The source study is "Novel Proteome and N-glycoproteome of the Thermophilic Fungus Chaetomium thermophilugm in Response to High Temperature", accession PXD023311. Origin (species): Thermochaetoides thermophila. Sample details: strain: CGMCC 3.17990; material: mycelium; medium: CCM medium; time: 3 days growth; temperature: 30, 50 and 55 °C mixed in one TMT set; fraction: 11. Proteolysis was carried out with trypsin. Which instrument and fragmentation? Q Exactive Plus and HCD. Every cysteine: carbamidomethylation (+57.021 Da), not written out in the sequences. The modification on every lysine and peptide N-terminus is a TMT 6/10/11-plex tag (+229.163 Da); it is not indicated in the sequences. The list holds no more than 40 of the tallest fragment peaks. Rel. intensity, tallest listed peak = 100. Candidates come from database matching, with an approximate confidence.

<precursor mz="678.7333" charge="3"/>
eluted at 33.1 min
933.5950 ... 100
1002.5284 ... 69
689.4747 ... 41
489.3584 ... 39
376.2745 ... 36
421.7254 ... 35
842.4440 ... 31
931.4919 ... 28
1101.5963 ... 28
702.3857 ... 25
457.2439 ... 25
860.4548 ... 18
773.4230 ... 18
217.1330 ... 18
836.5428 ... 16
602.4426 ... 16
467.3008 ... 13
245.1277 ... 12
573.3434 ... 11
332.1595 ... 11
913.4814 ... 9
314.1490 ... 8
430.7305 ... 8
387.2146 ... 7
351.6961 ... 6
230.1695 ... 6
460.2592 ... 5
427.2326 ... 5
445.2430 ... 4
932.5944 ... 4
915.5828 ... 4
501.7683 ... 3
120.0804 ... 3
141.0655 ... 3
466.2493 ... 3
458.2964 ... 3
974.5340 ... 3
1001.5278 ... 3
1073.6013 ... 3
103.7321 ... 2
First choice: TELEASAAVPFSLLK
Estimated confidence: very high
Other contenders: n/a
PTMs: only the fixed ones
Formula: C88[13C]8H158N18[15N]2O27
Theoretical neutral mass: 2033.1814 Da
Error: -1.7 ppm
Matched intensity: 85%
Source protein: Putative mitochondrial outer membrane beta-barrel protein (CTHT_0046540, G0S9N6)
Position in protein: 313-327
Peak annotations: 376.2745 y1, 489.3584 y2, 602.4426 y3, 689.4747 y4, 836.5428 y5, 933.5950 y6, 467.3008 y6++, 460.2592 b2, 573.3434 b3, 702.3857 b4, 773.4230 b5, 860.4548 b6, 931.4919 b7, 1002.5284 b8, 1101.5963 b9, 915.5828 y6-H2O, 458.2964 y6-H2O++, 842.4440 b6-H2O, 913.4814 b7-H2O, 974.5340 a8, 1073.6013 a9, 217.1330 int. PF-CO, 245.1277 int. PF, 314.1490 int. PFS-H2O, 332.1595 int. PFS, 445.2430 int. PFSL, 120.0804 imm F, 230.1695 tag ion